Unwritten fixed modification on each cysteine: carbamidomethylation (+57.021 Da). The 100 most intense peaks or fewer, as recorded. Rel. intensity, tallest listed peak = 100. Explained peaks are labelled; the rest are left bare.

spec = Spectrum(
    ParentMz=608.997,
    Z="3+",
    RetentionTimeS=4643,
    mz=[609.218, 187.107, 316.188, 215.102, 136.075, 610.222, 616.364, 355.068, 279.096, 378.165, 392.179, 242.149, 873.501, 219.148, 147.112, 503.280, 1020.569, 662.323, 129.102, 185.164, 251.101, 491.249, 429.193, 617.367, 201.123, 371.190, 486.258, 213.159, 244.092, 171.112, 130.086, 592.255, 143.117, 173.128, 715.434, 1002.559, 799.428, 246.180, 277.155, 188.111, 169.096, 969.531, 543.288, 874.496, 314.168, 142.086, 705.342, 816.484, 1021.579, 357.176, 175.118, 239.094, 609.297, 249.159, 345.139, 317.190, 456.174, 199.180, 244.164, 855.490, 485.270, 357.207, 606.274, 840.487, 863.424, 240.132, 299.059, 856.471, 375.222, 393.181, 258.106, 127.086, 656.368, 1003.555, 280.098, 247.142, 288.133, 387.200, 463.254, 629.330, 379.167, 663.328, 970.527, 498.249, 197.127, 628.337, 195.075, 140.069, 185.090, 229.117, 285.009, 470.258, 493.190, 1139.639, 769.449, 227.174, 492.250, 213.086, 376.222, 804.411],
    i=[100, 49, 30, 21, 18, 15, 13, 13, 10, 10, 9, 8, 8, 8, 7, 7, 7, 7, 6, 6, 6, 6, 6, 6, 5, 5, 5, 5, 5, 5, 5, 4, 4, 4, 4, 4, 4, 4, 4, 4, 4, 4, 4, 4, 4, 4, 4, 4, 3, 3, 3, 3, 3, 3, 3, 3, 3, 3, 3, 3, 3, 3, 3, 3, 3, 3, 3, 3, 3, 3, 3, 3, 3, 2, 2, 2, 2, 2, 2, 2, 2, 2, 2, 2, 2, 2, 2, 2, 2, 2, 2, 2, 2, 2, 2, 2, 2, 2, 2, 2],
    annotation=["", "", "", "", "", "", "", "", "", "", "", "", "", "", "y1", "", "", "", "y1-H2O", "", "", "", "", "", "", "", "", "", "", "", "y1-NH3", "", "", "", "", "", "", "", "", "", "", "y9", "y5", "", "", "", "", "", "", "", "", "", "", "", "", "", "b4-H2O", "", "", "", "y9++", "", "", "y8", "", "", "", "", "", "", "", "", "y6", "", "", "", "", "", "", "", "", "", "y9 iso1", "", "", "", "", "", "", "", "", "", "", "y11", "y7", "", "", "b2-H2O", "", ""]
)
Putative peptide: ETDQLVAVEALIHASTK
Conf.: 0.90
Modifications: none
Calculated mass: 1823.9629 Da
Cleavages seen: 7 of 16
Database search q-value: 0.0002
Order not fixed by the main ion series: E1-V6, A7-V8, H13-T16

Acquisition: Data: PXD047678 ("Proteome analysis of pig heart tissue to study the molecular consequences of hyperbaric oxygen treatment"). Biological source: Sus scrofa domesticus. Conditions of this sample: material: heart tissue (left ventricle); treatment: control (normobaric ventilation); extract: Triton X-100 insoluble pellet (myofilaments). Digestion protease: trypsin. How were the spectra acquired? On Q Exactive, using HCD.